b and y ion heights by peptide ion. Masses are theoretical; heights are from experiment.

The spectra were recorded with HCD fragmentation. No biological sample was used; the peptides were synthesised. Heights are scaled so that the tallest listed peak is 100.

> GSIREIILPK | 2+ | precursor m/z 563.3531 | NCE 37
    145.061;1 <b2>
    147.113;25 <y1>
    244.166;100 <y2>
    258.145;1 <b3>
    272.148;1 <b5++>
    328.690;3 <b6++>
    357.250;7 <y3>
    385.232;1 <b7++>
    414.246;5 <b4>
    543.289;8 <b5>
    656.373;33 <b6>
    712.460;1 <y6>
    769.457;81 <b7>
    882.541;73 <b8>

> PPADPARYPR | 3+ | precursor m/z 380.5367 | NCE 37
    175.119;9 <y1>
    195.113;1 <b2>
    266.150;1 <b3>
    272.172;6 <y2>
    296.172;2 <y4++>
    331.690;1 <y5++>
    353.188;1 <b7++>
    380.217;100 <y6++>
    381.177;7 <b4>
    435.235;6 <y3>
    437.730;1 <y7++>
    473.249;5 <y8++>
    521.775;8 <y9++>
    662.373;1 <y5>
    759.426;4 <y6>

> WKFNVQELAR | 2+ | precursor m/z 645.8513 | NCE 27
    175.119;4 <y1>
    246.156;3 <y2>
    315.182;21 <b2>
    359.240;4 <y3>
    402.214;1 <b6++>
    462.250;11 <b3>
    488.283;5 <y4>
    488.764;1 <y8++>
    552.812;33 <y9++>
    558.795;1 <b9++>
    576.293;2 <b4>
    616.341;18 <y5>
    675.361;4 <b5>
    715.410;10 <y6>
    803.420;1 <b6>
    829.453;27 <y7>
    932.462;1 <b7>
    976.521;100 <y8>
    1045.547;1 <b8>
    1104.616;3 <y9>
    1116.584;3 <b9>

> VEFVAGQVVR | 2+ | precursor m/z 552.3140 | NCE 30
    175.119;7 <y1>
    229.118;83 <b2>
    274.187;4 <y2>
    315.190;1 <y6++>
    364.724;2 <y7++>
    373.256;4 <y3>
    376.187;41 <b3>
    438.259;4 <y8++>
    475.255;4 <b4>
    501.314;4 <y4>
    502.780;1 <y9++>
    546.292;1 <b5>
    558.336;48 <y5>
    603.314;1 <b6>
    629.373;100 <y6>
    728.441;37 <y7>
    731.372;1 <b7>
    830.441;1 <b8>
    875.510;58 <y8>
    1004.552;6 <y9>

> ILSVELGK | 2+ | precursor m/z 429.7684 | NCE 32
    147.113;7 <y1>
    204.134;31 <y2>
    227.175;20 <b2>
    273.168;1 <y5++>
    314.207;2 <b3>
    317.218;43 <y3>
    373.226;1 <y7++>
    446.261;22 <y4>
    542.318;1 <b5>
    545.329;9 <y5>
    632.361;100 <y6>
    745.445;31 <y7>

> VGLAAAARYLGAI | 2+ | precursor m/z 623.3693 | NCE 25
    132.102;38 <y1>
    157.097;9 <b2>
    203.139;25 <y2>
    260.160;29 <y3>
    270.181;54 <b3>
    341.218;39 <b4>
    355.719;4 <b8++>
    373.245;10 <y4>
    412.255;31 <b5>
    417.745;1 <y8++>
    437.251;12 <b9++>
    453.264;2 <y9++>
    483.293;19 <b6>
    488.782;5 <y10++>
    493.793;9 <b10++>
    522.303;45 <b11++>
    536.308;8 <y5>
    545.324;9 <y11++>
    554.330;6 <b7>
    557.822;35 <b12++>
    573.835;1 <y12++>
    692.409;21 <y6>
    710.431;15 <b8>
    763.446;62 <y7>
    834.483;90 <y8>
    873.494;20 <b9>
    905.520;100 <y9>
    976.557;65 <y10>
    986.578;56 <b10>
    1043.600;26 <b11>
    1089.641;4 <y11>
    1114.637;24 <b12>
    1146.663;12 <y12>

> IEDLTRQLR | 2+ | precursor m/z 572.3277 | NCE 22
    175.119;16 <y1>
    243.134;5 <b2>
    393.751;79 <y6++>
    451.264;100 <y7++>
    728.394;4 <b6>
    901.521;9 <y7>
    969.536;19 <b8>

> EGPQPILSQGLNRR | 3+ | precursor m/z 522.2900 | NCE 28
    175.119;1 <y1>
    187.071;1 <b2>
    308.188;1 <y5++>
    372.217;1 <y6++>
    412.183;1 <b4>
    415.733;3 <y7++>
    445.263;1 <y3>
    472.275;6 <y8++>
    528.817;4 <y9++>
    577.344;100 <y10++>
    615.369;1 <y5>
    622.320;1 <b6>
    641.373;4 <y11++>
    689.899;3 <y12++>
    695.875;1 <b13++>
    718.410;1 <y13++>
    830.459;1 <y7>
    943.543;1 <y8>